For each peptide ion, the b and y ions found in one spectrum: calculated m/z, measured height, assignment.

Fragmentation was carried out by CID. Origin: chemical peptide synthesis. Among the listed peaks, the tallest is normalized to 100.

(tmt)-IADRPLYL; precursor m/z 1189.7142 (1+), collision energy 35
343.254   3 (b1)
414.291   6 (b2)
505.302   2 (y4)
529.318   35 (b3)
661.403   100 (y5)
685.419   33 (b4)
776.430   3 (y6)
847.467   3 (y7)
895.556   6 (b6)
1058.620   39 (b7)

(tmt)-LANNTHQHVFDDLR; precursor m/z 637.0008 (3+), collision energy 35
288.203   32 (y2)
403.230   4 (y3)
440.746   3 (b6²⁺)
504.775   10 (b7²⁺)
518.257   1 (y4)
528.334   2 (b3)
573.304   7 (b8²⁺)
583.789   3 (y9²⁺)
622.839   13 (b9²⁺)
642.377   1 (b4)
665.325   5 (y5)
696.373   3 (b10²⁺)
743.425   4 (b5)
753.886   13 (b11²⁺)
764.394   5 (y6)
811.400   100 (b12²⁺)
867.942   2 (b13²⁺)
880.484   4 (b6)
901.453   7 (y7)
1008.542   3 (b7)
1029.511   2 (y8)

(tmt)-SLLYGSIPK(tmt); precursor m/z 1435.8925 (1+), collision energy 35
430.286   6 (b2)
473.328   69 (y2)
543.370   24 (b3)
586.413   6 (y3)
673.445   3 (y4)
706.434   28 (b4)
730.466   18 (y5)
763.455   30 (b5)
850.487   100 (b6)
893.529   18 (y6)
963.571   95 (b7)
1006.613   9 (y7)
1060.624   3 (b8)
1119.698   8 (y8)

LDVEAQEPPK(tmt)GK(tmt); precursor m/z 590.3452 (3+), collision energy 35
433.297   2 (y2)
444.308   4 (y4²⁺)
457.229   3 (b4)
492.834   100 (y5²⁺)
528.266   4 (b5)
557.355   15 (y6²⁺)
621.385   12 (y7²⁺)
656.325   11 (b6)
668.869   3 (b10²⁺)
697.380   1 (b11²⁺)
721.424   5 (y9²⁺)
770.959   2 (y10²⁺)
785.368   21 (b7)

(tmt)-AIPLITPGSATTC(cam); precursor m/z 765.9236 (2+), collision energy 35
280.096   4 (y2)
301.207   4 (b1)
381.144   3 (y3)
414.291   18 (b2)
452.181   2 (y4)
596.234   1 (y6)
624.428   7 (b4)
693.287   87 (y7)
737.512   75 (b5)
794.335   66 (y8)
838.560   100 (b6)
907.419   4 (y9)
935.613   2 (b7)
992.634   1 (b8)
1079.666   4 (b9)
1117.556   21 (y11)
1150.703   10 (b10)
1230.640   2 (y12)
1251.751   6 (b11)
1352.799   2 (b12)

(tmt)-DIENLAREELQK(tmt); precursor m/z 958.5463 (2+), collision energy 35
345.197   3 (b1)
376.276   5 (y1)
458.281   1 (b2)
504.334   3 (y2)
587.324   4 (b3)
617.418   7 (y3)
665.388   15 (y9²⁺)
701.367   3 (b4)
729.909   1 (y10²⁺)
746.461   3 (y4)
770.912   3 (b11²⁺)
786.451   100 (y11²⁺)
814.451   2 (b5)
875.504   4 (y5)
885.488   3 (b6)
1031.605   2 (y6)
1041.589   1 (b7)
1102.642   3 (y7)
1170.632   2 (b8)
1215.726   2 (y8)
1299.674   6 (b9)
1329.769   5 (y9)
1412.758   3 (b10)
1458.811   2 (y10)
1540.817   6 (b11)
1571.895   3 (y11)

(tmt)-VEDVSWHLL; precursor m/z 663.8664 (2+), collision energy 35
382.245   4 (y3)
541.777   100 (b7²⁺)
568.324   1 (y4)
573.308   11 (b3)
598.319   54 (b8²⁺)
672.377   3 (b4)
754.425   6 (y6)
759.409   5 (b5)
945.488   20 (b6)
1082.547   2 (b7)

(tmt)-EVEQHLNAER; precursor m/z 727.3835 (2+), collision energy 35
304.162   10 (y2)
359.213   49 (b1)
370.196   4 (y6²⁺)
375.199   49 (y3)
426.724   22 (b5²⁺)
458.281   32 (b2)
483.266   12 (b6²⁺)
489.242   26 (y4)
498.746   3 (y8²⁺)
540.288   52 (b7²⁺)
548.281   10 (y9²⁺)
575.806   37 (b8²⁺)
587.324   100 (b3)
602.326   26 (y5)
640.328   45 (b9²⁺)
715.382   55 (b4)
739.385   32 (y6)
852.441   42 (b5)
867.443   52 (y7)
965.525   38 (b6)
996.486   38 (y8)
1079.568   18 (b7)
1095.554   38 (y9)
1150.605   12 (b8)
1279.648   59 (b9)

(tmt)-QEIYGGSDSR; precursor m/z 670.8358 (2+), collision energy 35
262.151   56 (y2)
358.229   7 (b1)
377.178   4 (y3)
427.704   1 (y8²⁺)
487.271   13 (b2)
492.225   1 (y9²⁺)
521.231   3 (y5)
578.253   5 (y6)
600.355   13 (b3)
741.316   6 (y7)
763.419   9 (b4)
820.440   4 (b5)
854.400   9 (y8)
877.462   3 (b6)
964.494   3 (b7)
983.443   7 (y9)
1079.521   100 (b8)
1166.553   3 (b9)

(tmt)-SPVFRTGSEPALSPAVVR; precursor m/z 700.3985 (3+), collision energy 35
317.202   12 (b1)
408.750   6 (b5²⁺)
444.293   3 (y4)
455.279   4 (y9²⁺)
459.274   1 (b6²⁺)
487.785   1 (b7²⁺)
513.323   12 (b3)
519.801   3 (y10²⁺)
531.301   9 (b8²⁺)
541.346   12 (y5)
595.822   98 (b9²⁺)
628.378   17 (y6)
644.348   5 (b10²⁺)
660.392   7 (b4)
679.867   16 (b11²⁺)
720.402   2 (y14²⁺)
736.409   14 (b12²⁺)
741.462   11 (y7)
779.925   32 (b13²⁺)
793.936   3 (y15²⁺)
812.499   8 (y8)
816.493   1 (b5)
828.451   5 (b14²⁺)
843.470   2 (y16²⁺)
863.970   48 (b15²⁺)
891.997   99 (y17²⁺)
909.552   100 (y9)
913.504   45 (b16²⁺)
963.038   32 (b17²⁺)
974.562   2 (b7)
1038.594   5 (y10)
1125.626   2 (y11)
1182.648   5 (y12)
1190.637   2 (b9)
1283.695   6 (y13)
1471.811   2 (b12)
1558.843   1 (b13)

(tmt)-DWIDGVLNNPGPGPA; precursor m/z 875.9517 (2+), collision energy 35
341.182   23 (y4)
345.197   3 (b1)
398.203   4 (y5)
495.256   100 (y6)
531.276   2 (b2)
609.299   19 (y7)
644.361   12 (b3)
723.342   14 (y8)
759.387   12 (b4)
816.409   11 (b5)
836.426   33 (y9)
915.477   38 (b6)
935.495   2 (y10)
992.516   5 (y11)
1028.561   15 (b7)
1107.543   11 (y12)
1142.604   22 (b8)
1256.647   99 (b9)
1353.700   2 (b10)
1410.721   15 (b11)
1507.774   1 (b12)
1564.796   4 (b13)